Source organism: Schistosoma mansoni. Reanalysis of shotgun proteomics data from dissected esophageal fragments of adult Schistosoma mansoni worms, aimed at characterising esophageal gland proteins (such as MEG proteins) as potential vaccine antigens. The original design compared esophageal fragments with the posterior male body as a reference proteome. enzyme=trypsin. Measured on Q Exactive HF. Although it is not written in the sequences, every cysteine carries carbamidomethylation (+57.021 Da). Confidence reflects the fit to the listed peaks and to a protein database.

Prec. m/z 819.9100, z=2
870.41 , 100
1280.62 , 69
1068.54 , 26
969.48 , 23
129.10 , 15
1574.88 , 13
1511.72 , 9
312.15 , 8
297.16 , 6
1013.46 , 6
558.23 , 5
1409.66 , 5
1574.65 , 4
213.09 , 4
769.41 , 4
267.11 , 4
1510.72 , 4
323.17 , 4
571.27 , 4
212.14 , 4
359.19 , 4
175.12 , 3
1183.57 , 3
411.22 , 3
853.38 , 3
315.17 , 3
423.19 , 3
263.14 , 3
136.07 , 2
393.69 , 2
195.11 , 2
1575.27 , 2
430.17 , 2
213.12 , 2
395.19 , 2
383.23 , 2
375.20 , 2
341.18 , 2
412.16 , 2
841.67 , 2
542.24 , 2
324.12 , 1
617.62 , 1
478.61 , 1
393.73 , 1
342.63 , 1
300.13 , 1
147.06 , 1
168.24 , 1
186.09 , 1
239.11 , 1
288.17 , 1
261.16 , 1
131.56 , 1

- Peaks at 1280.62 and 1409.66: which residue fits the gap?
  A gap of 129.04 fits glutamate (E), residue mass 129.04.

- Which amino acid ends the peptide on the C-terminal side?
  R, that is, arginine.

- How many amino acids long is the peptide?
  It has 15 residues.

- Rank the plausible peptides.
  {"KTEPDVVPAGSYYGR": "99%"}

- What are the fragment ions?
  y1 +R: 175.12
y8: 870.41
y9 +V: 969.48
y10 +V: 1068.54
y11 +D: 1183.57
y12 +P: 1280.62
y13 +E: 1409.66
y14 +T: 1510.72
b3 +KTE: 359.19
b5 +PD: 571.27
b7 +VV: 769.41
y8-NH3: 853.38
b2-H2O: 212.14
b2-NH3: 213.12
b3-H2O: 341.18
internal-PD: 213.09
internal-PDV: 312.15
internal-PDVV: 411.22
Imm-Y: 136.07

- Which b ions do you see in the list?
  b3, b5 and b7.

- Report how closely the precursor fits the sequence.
  The computed m/z is 819.9097; the error is therefore +0.3 ppm.

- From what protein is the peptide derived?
  Secretory peptide (G4VEZ6), residues 111 to 125.